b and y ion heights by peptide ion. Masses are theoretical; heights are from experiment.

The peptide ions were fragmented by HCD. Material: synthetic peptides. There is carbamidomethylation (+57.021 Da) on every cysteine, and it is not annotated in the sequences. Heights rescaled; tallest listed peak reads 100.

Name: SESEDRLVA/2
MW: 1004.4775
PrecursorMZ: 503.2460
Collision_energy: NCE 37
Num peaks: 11
189.12 4 y2
217.08 39 b2
304.11 2 b3
352.65 2 b6²⁺
458.31 13 y4
573.34 22 y5
702.38 13 y6
704.28 21 b6
789.41 100 y7
817.37 11 b7
918.45 2 y8

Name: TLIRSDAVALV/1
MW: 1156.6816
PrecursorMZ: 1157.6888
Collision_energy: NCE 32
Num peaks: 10
215.14 12 b2
484.32 16 b4
571.36 5 b5
686.38 100 b6
757.42 10 b7
830.47 3 y8
856.49 12 b8
927.53 13 b9
943.56 3 y9
1040.61 19 b10

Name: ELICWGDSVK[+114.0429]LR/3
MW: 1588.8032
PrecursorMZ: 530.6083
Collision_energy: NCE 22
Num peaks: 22
175.12 3 y1
243.13 9 b2
265.67 4 y3²⁺
288.20 6 y2
315.21 3 y4²⁺
356.22 2 b3
358.72 8 y5²⁺
416.24 4 y6²⁺
444.75 24 y7²⁺
516.25 1 b4
537.79 43 y8²⁺
617.80 100 y9²⁺
629.41 3 y4
674.35 38 y10²⁺
716.44 4 y5
730.89 2 y11²⁺
831.47 3 y6
874.38 1 b7
888.49 8 y7
961.41 1 b8
1060.48 1 b9
1074.57 4 y8

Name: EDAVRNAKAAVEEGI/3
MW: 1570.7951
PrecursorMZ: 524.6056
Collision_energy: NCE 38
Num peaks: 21
132.10 100 y1
189.12 81 y2
245.08 14 b2
286.15 1 b5²⁺
316.11 24 b3
318.17 2 y3
415.18 5 b4
442.73 2 b8²⁺
478.25 15 b9²⁺
513.77 18 b10²⁺
563.30 4 b11²⁺
571.28 7 b5
627.83 6 b12²⁺
685.33 8 b6
692.35 1 b13²⁺
720.86 4 b14²⁺
756.36 39 b7
884.46 15 b8
955.50 8 b9
1026.53 9 b10
1125.60 4 b11